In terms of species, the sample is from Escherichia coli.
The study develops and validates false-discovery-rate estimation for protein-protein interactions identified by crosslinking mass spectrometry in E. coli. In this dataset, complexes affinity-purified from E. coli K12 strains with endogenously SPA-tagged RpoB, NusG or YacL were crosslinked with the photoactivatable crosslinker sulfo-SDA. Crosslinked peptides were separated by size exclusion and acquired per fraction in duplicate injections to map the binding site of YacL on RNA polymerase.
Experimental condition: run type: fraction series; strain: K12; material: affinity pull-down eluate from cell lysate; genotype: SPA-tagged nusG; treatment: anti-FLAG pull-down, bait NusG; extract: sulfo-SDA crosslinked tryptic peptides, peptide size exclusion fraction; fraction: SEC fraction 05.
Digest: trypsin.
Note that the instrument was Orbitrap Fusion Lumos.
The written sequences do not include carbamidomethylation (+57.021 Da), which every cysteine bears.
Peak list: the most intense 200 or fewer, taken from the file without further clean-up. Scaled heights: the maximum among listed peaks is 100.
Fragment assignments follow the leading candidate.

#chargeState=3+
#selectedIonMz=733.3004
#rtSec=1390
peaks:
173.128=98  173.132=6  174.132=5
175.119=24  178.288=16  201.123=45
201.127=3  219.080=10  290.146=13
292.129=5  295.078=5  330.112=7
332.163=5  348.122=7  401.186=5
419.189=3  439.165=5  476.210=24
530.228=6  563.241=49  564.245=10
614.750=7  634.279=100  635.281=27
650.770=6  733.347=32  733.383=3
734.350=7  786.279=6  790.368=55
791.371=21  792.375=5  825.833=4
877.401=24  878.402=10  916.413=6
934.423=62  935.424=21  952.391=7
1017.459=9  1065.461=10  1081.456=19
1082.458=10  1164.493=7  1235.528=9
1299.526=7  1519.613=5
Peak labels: 175.119 y1 | 290.146 y2 | 476.210 y4 | 563.241 y5 | 634.279 y6 | 790.368 y8 | 877.401 y9 | 934.423 y10 | 1081.456 y11 | 614.750 y12(2+) | 1299.526 y13 | 1519.613 y15 | 825.833 y16(2+) | 201.123 b2 | 332.163 b3 | 916.413 y10-H2O | 1017.459 y11-CH4SO | 1164.493 y12-CH4SO | 1235.528 y13-CH4SO | 401.186 b4-H2O | 530.228 b5-H2O | 952.391 b9-H2O | 173.128 a2 | 219.080 int MS | 292.129 int GYA | 295.078 int M[+15.9949]M[+15.9949] | 330.112 int MSE-H2O | 348.122 int MSE | 439.165 int GYAM[+15.9949] | 174.132 a2 iso1 | 564.245 y5 iso1 | 635.281 y6 iso1 | 791.371 y8 iso1 | 792.375 y8 iso2 | 878.402 y9 iso1 | 935.424 y10 iso1 | 1082.458 y11 iso1
Ranked matches: {"TVMSEMGYAM[+15.9949]M[+15.9949]GSGVASGEDR": "95%"}
Modifications: oxidation on M10 and oxidation on M11 | Elemental formula: C86H140N24O35S4 | Calculated mass: 2196.8796 Da | Intensity explained: 89% | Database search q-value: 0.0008 | Protein match: Cell division protein FtsZ (ftsZ, P0A9A8) | Measured neutral mass: 2196.879 Da